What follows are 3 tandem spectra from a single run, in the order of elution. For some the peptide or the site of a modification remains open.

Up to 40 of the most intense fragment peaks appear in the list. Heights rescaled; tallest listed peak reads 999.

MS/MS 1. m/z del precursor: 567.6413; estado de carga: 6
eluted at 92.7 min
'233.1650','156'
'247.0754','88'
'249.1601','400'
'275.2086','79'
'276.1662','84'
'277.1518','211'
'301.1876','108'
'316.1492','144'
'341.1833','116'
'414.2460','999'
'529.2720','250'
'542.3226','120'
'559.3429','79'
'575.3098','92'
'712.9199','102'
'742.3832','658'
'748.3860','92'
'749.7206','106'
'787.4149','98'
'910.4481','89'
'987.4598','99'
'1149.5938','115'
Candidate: LILSDIDGTILDNNHQVDAHLRDTITELKK
Confidence: tentative, 60%
Peak labels: y2 (275.2086) | y12++ (712.9199) | y19+++ (749.7206) | y20+++ (787.4149) | b5 (542.3226) | b21++ (1149.5938)

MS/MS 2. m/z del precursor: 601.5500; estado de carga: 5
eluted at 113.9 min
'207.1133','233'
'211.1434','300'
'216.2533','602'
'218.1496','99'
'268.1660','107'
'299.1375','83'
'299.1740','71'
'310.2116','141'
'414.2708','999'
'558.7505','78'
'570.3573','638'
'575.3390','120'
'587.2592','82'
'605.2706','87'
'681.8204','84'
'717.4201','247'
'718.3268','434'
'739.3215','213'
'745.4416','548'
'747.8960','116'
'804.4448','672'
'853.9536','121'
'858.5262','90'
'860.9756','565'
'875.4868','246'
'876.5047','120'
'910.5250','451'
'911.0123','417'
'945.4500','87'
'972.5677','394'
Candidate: VDKHSTGGVGDKVTLILVPLVASFGVPVAK
Confidence: fairly confident, 90%
PTMs: none; Precursor error: -1.1 ppm; Protein: Pyrimidine-nucleoside phosphorylase (IGS65_002650, A0AAX1K3S3); Residues the ladder does not order: V1-L15, P19-V21, A22-S23, G25-V26, P27-V28, A29-K30
Peak labels: y2 (218.1496) | y4 (414.2708) | y6 (570.3573) | y7 (717.4201) | y9 (875.4868) | b15++ (747.8960) | b16++ (804.4448) | b17++ (860.9756) | b18++ (910.5250) | int(PL) (211.1434) | int(PVA) (268.1660) | int(LVP) (310.2116)

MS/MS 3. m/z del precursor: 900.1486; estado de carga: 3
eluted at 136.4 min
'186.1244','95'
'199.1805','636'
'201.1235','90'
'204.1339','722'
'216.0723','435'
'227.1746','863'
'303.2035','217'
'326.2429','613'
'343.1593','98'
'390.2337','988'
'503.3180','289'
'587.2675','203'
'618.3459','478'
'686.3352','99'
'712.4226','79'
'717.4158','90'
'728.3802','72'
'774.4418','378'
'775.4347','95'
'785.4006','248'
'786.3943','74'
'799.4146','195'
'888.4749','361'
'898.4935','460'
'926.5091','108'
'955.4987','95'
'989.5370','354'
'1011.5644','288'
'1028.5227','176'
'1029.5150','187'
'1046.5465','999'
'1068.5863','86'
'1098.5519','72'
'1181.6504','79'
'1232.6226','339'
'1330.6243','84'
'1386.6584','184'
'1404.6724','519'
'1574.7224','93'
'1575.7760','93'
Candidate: LIVVTDAEGILGIGDWGTNGVDISVGK
Confidence: confident, 99%
PTMs: none; Precursor error: +0.5 ppm; Protein: Malolactic enzyme (IGS65_008360, A0AAX1K1Q5); Residues the ladder does not order: V4-D6, E8-G9, L11-I13, G14-D15, G26-K27
Peak labels: y2 (204.1339) | y3 (303.2035) | y4 (390.2337) | y5 (503.3180) | y6 (618.3459) | y7 (717.4158) | y8 (774.4418) | y9 (888.4749) | y10 (989.5370) | y11 (1046.5465) | y12 (1232.6226) | y14 (1404.6724) | y21++ (1029.5150) | b2 (227.1746) | b3 (326.2429) | b7 (712.4226) | b9 (898.4935) | b10 (1011.5644) | y2-H2O (186.1244) | y11-H2O (1028.5227) | y13-NH3 (1330.6243) | y14-H2O (1386.6584) | a2 (199.1805) | int(VT) (201.1235) | int(GIGD) (343.1593)

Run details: Organism of origin: Streptococcus mutans serotype C. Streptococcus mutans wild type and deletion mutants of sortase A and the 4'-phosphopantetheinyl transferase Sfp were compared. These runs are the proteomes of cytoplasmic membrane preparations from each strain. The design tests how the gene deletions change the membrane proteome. Experimental condition: material: cytoplasmic membrane; medium: Terleckyj defined medium; genotype: srtA deletion. The proteins were cleaved with trypsin. Spectrometer: Q Exactive HF.